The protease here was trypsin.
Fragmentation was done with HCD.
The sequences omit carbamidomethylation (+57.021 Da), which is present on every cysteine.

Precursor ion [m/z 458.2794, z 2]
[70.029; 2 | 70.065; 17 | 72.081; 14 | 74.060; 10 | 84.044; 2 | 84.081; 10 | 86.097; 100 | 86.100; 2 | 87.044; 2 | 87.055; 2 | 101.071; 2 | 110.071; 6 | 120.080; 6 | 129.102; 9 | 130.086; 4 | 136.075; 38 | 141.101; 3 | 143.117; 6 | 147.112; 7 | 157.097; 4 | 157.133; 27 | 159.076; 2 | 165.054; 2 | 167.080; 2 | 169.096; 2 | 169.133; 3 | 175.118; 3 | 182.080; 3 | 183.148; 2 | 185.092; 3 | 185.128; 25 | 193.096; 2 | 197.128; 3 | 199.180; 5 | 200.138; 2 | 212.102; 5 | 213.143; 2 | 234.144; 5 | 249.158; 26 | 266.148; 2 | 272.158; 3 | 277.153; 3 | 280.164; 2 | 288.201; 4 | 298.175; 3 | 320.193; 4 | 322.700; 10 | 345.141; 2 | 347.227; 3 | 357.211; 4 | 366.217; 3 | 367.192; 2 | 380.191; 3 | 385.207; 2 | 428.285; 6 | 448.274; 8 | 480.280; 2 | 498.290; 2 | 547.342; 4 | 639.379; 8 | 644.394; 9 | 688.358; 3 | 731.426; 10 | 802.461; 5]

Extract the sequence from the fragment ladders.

Precursor m/z = 458.2794, charge = 2+, neutral mass = 914.544 Da.

y ions, from the C-terminus, starting at water plus a proton (19.018):
y1 147.112: +128.094 = K
y2 234.144: +87.032 = S
y3 347.227: +113.083 = L/I
y4 448.274: +101.047 = T
y5 547.342: +99.068 = V
y6 644.394: +97.052 = P
y7 731.426: +87.032 = S
y8 802.461: +71.035 = A
From the final y ion to the full peptide (MH+): 113.09 = L/I

For the b series, read from the N-terminus and start from a proton (1.007):
b2 185.128: +184.121 = a gap, perhaps A + L/I
b3 272.158: +87.030 = S

The sequence assigned to this spectrum is LASPVTLSK, and its computed mass is 914.544 Da. Note that the steps do not separate L from I.

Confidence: 0.99
Labelled peaks:
* 147.112 = y_1
* 234.144 = y_2
* 347.227 = y_3
* 448.274 = y_4
* 547.342 = y_5
* 644.394 = y_6
* 322.700 = y_6²⁺
* 731.426 = y_7
* 366.217 = y_7²⁺
* 802.461 = y_8
* 185.128 = b_2
* 272.158 = b_3
* 129.102 = y_1-H2O
* 130.086 = y_1-NH3
* 357.211 = y_7-H2O²⁺
* 157.133 = a_2
* 157.097 = internal SP-CO
* 159.076 = internal AS
* 167.080 = internal SP-H2O
* 169.133 = internal PV-CO
* 185.092 = internal SP
* 197.128 = internal PV
* 280.164 = internal PVT-H2O
* 298.175 = internal PVT
* 385.207 = internal SPVT
* 498.290 = internal PVTLS
* 70.065 = imm P
* 72.081 = imm V
* 74.060 = imm T
* 84.081 = imm K-NH3
* 86.097 = imm L/I